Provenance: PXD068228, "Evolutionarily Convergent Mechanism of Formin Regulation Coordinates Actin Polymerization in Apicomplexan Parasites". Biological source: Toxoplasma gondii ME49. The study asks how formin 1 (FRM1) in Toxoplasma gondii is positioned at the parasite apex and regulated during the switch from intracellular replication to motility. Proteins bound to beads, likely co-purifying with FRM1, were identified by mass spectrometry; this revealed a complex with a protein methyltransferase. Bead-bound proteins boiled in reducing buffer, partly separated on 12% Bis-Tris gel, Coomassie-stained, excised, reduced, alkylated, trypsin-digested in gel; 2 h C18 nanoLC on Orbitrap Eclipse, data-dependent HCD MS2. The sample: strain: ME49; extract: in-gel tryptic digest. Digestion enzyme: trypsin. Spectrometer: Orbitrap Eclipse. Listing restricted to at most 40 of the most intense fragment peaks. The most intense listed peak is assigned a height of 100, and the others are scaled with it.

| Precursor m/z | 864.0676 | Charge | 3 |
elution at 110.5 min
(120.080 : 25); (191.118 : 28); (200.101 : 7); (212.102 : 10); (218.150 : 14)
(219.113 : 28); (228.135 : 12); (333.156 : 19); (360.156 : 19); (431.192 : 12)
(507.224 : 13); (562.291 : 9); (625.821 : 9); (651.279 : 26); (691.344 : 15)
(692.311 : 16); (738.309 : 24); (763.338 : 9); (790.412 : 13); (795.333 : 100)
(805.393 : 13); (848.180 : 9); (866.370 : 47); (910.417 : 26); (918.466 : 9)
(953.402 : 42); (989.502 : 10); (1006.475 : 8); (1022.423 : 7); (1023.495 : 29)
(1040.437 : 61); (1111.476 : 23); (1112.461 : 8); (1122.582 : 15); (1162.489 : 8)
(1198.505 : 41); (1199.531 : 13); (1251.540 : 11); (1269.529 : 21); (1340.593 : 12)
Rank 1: AFNPFDAFLVQAASASSAGSGSC[+57.0215]EAK, probability 99%
Formula: C112H168N30O39S
Calculated mass: 2589.1806 Da
Precursor mass error: +0.2 ppm
Bond coverage: 18 of 25
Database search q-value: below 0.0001
Annotated peaks: y(2) at 218.150; y(4) at 507.224; y(6) at 651.279; y(7) at 738.309; y(8) at 795.333; y(9) at 866.370; y(10) at 953.402; y(11) at 1040.437; y(12) at 1111.476; y(13) at 1198.505; y(14) at 1269.529; y(15) at 1340.593; b(2) at 219.113; b(3) at 333.156; b(6) at 692.311; b(7) at 763.338; b(8) at 910.417; b(9) at 1023.495; y(11)-18 at 1022.423; y(14)-18 at 1251.540; b(9)-17 at 1006.475; a(2) at 191.118; internal-NP at 212.102; internal-VQ at 228.135; internal-PFD at 360.156; internal-PFDA at 431.192; internal-PFDAFL at 691.344; immonium F at 120.080